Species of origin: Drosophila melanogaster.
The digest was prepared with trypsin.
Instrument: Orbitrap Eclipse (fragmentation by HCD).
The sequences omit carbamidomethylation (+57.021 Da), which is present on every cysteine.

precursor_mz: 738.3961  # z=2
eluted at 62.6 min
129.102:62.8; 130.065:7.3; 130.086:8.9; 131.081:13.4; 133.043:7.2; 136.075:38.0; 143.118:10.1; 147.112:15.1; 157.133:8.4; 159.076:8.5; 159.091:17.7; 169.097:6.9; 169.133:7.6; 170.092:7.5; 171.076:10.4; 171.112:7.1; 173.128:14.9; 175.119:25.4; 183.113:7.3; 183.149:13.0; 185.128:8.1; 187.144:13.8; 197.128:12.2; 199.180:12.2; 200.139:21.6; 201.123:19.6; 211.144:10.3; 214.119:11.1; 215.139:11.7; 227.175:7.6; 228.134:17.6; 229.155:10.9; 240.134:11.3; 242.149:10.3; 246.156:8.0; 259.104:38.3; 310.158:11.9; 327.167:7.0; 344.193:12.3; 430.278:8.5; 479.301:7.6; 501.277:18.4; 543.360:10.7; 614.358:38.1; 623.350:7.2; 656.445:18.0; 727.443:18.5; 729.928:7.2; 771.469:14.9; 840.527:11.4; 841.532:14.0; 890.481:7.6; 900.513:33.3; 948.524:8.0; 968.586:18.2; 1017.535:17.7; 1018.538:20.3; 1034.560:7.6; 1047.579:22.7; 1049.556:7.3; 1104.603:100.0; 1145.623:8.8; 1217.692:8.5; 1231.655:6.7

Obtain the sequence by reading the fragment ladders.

The precursor appears at m/z 738.3961 with charge 2+; its neutral mass is 1474.778 Da.

y ladder, read from the C-terminal end, beginning with water plus a proton (19.018):
y1 175.119: +156.101 = R
y2 246.156: +71.037 = A
y4 430.278: +184.122 = maybe A + L/I; order not shown
y5 543.360: +113.082 = L/I
y6 656.445: +113.085 = L/I
y7 771.469: +115.024 = D
y8 900.513: +129.044 = E
y9 1047.579: +147.066 = F
y10 1104.603: +57.024 = G
y11 1217.692: +113.089 = L/I
Beyond the last y ion, up to the whole peptide (MH+): 258.09 = possibly E + E

Putting the steps together: <258.09>LGFEDLL<184.122>AR. This is not a full sequence. Read L as L or I.

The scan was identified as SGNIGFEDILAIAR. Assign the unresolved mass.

- SGN: calculated 258.096, observed 258.09
- AI: calculated 184.121, observed 184.122
The whole peptide comes to 1474.778 Da, against 1474.778 measured.

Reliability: confident
Matched peaks:
- y1 +R, 175.119
- y2 +A, 246.156
- y4 +AI, 430.278
- y5 +L, 543.360
- y6 +I, 656.445
- y7 +D, 771.469
- y8 +E, 900.513
- y9 +F, 1047.579
- y10 +G, 1104.603
- y11 +I, 1217.692
- b3 +SGN, 259.104